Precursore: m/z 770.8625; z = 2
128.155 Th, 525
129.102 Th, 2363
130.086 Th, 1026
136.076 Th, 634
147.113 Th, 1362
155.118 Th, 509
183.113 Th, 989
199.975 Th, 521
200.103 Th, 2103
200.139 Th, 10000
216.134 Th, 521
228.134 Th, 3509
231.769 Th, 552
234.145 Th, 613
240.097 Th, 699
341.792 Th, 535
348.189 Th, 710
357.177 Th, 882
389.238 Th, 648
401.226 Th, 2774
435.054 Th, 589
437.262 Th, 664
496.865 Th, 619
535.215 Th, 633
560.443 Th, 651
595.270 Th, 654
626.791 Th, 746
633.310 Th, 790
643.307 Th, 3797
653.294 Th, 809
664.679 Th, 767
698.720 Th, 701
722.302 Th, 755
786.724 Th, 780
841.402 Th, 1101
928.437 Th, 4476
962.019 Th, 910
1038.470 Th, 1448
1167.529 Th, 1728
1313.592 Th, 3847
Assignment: NIEQQSAHEDLEK (prob. 0.99)
Elemental formula: C63H101N19O26
Matched intensity: 55%
Bonds covered: 7 of 12
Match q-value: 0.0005
Measured neutral mass: 1539.710 Da
Peak annotations:
ion	m/z
y1-H2O+	129.102
y1-NH3+	130.086
y1+	147.113
a2+	200.139
b2+	228.134
b3+	357.177
y3+	389.238
y5+	633.310
y7+	841.402
y8+	928.437
y10-NH3+	1167.529
y11+	1313.592

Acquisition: Taxonomy: Schistosoma mansoni. Experimental condition: material: esophageal fragment; time: adult, 45 days after mouse infection. Enzyme: trypsin.